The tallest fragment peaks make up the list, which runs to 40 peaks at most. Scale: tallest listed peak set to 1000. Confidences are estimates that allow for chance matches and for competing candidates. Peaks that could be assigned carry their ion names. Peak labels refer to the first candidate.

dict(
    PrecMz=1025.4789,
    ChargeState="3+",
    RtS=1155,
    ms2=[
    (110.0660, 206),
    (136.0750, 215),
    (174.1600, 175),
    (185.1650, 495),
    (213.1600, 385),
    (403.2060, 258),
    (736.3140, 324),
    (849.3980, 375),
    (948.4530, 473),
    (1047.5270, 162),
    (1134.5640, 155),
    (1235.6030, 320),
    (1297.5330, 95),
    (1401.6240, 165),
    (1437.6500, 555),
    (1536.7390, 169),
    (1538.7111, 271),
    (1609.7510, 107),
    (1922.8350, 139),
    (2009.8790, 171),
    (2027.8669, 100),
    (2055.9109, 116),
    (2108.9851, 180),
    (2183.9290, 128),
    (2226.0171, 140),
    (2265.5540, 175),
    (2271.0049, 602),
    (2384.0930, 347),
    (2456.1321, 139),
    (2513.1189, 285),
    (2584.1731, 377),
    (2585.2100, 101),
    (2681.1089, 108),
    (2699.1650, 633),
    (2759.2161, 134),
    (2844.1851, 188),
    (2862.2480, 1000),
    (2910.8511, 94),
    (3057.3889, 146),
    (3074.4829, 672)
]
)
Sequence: no peptide assigned

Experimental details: Digestion of the proteins employed trypsin. MS instrument: Q Exactive.